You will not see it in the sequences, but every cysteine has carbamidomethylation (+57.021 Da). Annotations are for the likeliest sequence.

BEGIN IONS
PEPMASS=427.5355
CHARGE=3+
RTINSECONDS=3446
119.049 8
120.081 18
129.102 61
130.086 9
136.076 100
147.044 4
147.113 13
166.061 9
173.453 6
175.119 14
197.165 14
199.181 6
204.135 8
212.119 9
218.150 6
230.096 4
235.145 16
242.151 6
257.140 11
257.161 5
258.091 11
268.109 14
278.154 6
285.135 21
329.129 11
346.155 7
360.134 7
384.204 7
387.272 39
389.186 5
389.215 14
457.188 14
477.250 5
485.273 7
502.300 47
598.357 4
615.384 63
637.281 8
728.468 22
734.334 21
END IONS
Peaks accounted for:
136.076  imm(Y)
129.102  y1-H2O
734.334  y6
120.081  imm(F)
235.145  a2
457.188  int. PCAQ
147.113  y1
329.129  int. PCA
130.086  y1-NH3
637.281  y5
384.204  int. VFH
360.134  int. CAQ
278.154  y2
389.186  y3-NH3
477.250  y4
Sequences that fit:
1) YVFHPCAQMK	99%
PTMs: only the fixed ones | Molecular formula: C58H85N15O14S2 | Theoretical neutral mass: 1279.5842 Da | Precursor error: +0.4 ppm | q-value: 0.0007 | Source protein: Adenosylmethionine-8-amino-7-oxononanoate aminotransferase (bioA, D5RA44) | Position in protein: 15-24 | Taxon: Fusobacterium nucleatum | Measured neutral mass: 1279.585 Da

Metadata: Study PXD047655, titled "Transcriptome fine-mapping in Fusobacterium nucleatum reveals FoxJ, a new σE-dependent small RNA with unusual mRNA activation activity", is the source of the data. Species sampled: Fusobacterium nucleatum subsp. nucleatum ATCC 23726. The sample: strain: ATCC 23726; material: cells; genome: NZ_CP028109.1. Protease: trypsin. Tandem mass spectra were obtained on Orbitrap Fusion by means of HCD fragmentation.